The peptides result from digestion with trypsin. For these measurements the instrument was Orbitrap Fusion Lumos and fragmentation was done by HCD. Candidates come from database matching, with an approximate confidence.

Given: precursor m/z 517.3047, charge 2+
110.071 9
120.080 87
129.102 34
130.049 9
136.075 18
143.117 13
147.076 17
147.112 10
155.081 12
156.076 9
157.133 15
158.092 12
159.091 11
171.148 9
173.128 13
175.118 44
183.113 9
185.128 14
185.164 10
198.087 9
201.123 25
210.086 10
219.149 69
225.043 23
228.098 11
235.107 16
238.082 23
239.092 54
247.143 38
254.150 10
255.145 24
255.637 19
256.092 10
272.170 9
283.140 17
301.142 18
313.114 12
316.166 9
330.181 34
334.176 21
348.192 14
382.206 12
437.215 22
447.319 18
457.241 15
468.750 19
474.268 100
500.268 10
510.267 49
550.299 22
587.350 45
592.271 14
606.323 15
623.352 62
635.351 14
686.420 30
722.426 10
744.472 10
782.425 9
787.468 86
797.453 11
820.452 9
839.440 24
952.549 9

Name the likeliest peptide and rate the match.
VFTVIPTTR, probability 99%

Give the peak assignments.
175.118 → y1+
474.268 → y4+
587.350 → y5+
686.420 → y6+
787.468 → y7+
247.143 → b2+
348.192 → b3+
158.092 → y1-NH3+
457.241 → y4-NH3+
330.181 → b3-H2O+
219.149 → a2+
120.080 → imm(F)